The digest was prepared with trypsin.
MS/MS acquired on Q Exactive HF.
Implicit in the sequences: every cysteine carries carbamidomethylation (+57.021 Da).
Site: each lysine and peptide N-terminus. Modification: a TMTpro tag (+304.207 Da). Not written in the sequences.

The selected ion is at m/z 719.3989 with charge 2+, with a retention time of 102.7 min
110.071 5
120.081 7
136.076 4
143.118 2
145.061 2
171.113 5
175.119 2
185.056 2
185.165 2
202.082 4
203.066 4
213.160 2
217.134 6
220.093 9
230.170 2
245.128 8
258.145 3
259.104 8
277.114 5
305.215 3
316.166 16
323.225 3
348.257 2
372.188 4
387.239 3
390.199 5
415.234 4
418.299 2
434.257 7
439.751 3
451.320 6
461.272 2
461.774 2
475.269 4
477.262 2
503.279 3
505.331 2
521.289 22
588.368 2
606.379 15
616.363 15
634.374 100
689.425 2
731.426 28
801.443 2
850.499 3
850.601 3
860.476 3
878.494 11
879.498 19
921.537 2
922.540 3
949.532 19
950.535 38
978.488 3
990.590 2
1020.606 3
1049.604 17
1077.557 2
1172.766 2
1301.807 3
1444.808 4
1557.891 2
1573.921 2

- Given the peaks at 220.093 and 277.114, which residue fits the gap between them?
  The residue mass of glycine (G) is 57.021, which matches the gap of 57.021.

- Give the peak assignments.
  immonium F = 120.081, AV-CO internal = 143.118, GS internal = 145.061, AV internal = 171.113, VI-CO internal = 185.165, y2-H2O = 202.082, y2-NH3 = 203.066, VI internal = 213.160, PF-CO internal = 217.134, y2 = 220.093, PF internal = 245.128, IGS internal = 258.145, y3-H2O = 259.104, y3 = 277.114, tag ion = 305.215, PFA internal = 316.166, y4-H2O = 372.188, y4 = 390.199, PFAV internal = 415.234, b1 = 434.257, b2-H2O = 503.279, b2 = 521.289, a3 = 606.379, b3-H2O = 616.363, b3 = 634.374, b4 = 731.426, a5 = 850.499, b5 = 878.494, a6 = 921.537, b6 = 949.532

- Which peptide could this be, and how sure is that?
  1) ESIPFAVIGSN: 99%